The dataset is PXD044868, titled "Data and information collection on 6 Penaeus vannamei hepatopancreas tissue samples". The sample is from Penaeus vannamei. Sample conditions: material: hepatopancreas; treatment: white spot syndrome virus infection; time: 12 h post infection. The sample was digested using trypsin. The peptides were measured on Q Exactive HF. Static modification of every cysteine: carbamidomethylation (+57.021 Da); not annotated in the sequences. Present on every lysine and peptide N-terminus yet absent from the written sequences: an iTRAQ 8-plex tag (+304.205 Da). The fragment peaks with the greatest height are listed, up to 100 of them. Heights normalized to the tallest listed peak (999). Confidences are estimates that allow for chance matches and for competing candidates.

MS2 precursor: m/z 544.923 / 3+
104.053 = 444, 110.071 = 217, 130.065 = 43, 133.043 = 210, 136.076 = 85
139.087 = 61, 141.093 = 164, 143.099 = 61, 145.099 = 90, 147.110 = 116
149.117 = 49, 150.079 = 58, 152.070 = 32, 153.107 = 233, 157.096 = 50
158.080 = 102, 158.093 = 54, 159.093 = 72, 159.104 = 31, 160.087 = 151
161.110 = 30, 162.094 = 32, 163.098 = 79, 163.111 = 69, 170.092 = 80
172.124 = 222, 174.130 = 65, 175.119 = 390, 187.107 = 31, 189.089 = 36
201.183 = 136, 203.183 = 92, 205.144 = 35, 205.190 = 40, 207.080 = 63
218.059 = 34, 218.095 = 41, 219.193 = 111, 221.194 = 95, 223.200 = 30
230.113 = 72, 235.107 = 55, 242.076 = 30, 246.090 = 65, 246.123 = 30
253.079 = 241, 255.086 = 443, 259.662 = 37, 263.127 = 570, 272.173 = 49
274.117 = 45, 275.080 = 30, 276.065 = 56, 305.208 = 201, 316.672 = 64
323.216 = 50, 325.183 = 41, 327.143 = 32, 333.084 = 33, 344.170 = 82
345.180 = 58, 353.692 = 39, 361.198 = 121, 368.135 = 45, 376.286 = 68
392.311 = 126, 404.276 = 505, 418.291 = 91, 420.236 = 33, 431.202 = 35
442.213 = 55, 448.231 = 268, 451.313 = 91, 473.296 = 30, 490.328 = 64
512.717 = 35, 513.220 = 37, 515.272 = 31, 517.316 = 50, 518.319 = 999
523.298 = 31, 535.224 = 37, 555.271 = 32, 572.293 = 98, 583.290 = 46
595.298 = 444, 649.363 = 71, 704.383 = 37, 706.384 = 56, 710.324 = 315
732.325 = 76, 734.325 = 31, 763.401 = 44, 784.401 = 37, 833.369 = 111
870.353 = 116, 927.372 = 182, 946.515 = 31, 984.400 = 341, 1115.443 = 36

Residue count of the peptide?
The peptide is 11 residues long.

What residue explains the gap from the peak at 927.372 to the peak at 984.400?
The match is glycine (G): gap 57.028, residue mass 57.021.

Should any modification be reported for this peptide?
Negative.

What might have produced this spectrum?
VNMGGCDFSWR
Probability: 99%
Close rivals: none in contention

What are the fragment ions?
104.053: imm. M
133.043: imm. C(cam)
158.093: y1-NH3
159.093: imm. W
175.119: y1
218.059: internal-GC
218.095: internal-NM-CO
235.107: internal-FS
246.090: internal-NM
246.123: internal-SW-CO
274.117: internal-SW
275.080: internal-GGC
276.065: internal-CD
333.084: internal-GCD
344.170: y2-NH3
361.198: y2
376.286: a1
404.276: b1
431.202: y3-NH3
448.231: y3
490.328: a2
518.319: b2
595.298: y4
649.363: b3
706.384: b4
710.324: y5
763.401: b5
870.353: y6
927.372: y7
984.400: y8
1115.443: y9

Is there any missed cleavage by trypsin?
No site was missed.

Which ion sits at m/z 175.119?
m/z 175.119 is due to y1, that is, the last residue (R), charge 1+.

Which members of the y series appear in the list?
y1, y2, y3, y4, y5, y6, y7, y8 and y9.

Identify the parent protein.
Glucosylceramidase (C7M84_005259, A0A423TIA5), residues 147 to 157 (not unique: other genes encoding it, 1).